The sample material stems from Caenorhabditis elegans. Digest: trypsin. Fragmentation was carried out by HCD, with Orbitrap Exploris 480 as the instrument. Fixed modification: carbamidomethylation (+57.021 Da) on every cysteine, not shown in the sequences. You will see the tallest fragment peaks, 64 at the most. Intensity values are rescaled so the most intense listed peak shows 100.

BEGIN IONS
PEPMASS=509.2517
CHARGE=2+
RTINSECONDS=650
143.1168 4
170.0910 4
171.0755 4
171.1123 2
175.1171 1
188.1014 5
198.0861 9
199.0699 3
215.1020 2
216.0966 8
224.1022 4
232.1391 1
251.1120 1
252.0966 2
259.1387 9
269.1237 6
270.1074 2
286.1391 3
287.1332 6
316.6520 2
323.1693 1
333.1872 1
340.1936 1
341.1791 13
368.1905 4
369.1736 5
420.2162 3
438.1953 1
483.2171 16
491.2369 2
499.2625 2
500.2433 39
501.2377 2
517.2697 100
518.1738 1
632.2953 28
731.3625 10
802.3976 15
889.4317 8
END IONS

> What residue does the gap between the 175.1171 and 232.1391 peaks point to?
gap=57.0220; residue=glycine (G); residue mass=57.0215

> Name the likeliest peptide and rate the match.
QSAVDPSTGR
Match probability: 0.99

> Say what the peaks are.
143.1168 int AV-CO; 171.1123 int AV; 175.1171 y1; 188.1014 a2; 198.0861 b2-H2O; 199.0699 b2-NH3; 215.1020 int VD; 216.0966 b2; 232.1391 y2; 259.1387 y5++; 269.1237 b3-H2O; 270.1074 b3-NH3; 286.1391 int AVD; 287.1332 b3; 316.6520 y6++; 333.1872 y3; 368.1905 b4-H2O; 369.1736 b4-NH3; 420.2162 y4; 483.2171 b5-H2O; 499.2625 y5-H2O; 500.2433 prec-H2O++; 517.2697 y5; 632.2953 y6; 731.3625 y7; 802.3976 y8; 889.4317 y9

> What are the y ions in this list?
y1, y2, y3, y4, y5, y6, y7, y8 and y9.